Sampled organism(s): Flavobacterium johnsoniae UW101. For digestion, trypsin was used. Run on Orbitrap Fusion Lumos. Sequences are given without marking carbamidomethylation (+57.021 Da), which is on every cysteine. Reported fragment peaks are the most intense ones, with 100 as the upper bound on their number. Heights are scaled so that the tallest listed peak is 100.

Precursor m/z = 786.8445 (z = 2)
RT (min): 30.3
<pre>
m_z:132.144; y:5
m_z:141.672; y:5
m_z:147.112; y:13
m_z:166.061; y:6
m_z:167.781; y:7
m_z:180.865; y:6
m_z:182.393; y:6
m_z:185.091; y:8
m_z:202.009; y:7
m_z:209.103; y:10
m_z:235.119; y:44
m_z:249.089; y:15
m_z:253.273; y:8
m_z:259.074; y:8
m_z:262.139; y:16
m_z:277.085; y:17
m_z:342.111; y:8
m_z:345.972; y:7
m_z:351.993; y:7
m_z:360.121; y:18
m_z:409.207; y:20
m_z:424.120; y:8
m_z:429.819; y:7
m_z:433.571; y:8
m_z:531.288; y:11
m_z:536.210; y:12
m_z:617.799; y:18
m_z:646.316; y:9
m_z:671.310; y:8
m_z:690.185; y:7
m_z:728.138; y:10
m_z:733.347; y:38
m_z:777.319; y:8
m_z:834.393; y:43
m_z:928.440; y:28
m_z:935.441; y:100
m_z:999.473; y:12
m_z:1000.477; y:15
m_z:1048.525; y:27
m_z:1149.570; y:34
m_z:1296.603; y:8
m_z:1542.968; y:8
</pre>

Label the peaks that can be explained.
935.44 -> y8, 834.39 -> y7, 733.35 -> y6, 1149.57 -> y10, 1048.53 -> y9, 360.12 -> b3-64, 277.09 -> b2, 249.09 -> a2, 531.29 -> y4, 646.32 -> y5, 424.12 -> b3, 1296.60 -> y11, 259.07 -> b2-18

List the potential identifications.
1. M(ox)EM(ox)TLTTSDEQVR | 99%

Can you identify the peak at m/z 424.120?
At m/z 424.120: b3, corresponding to the first 3 residues (MEM), charge 1+.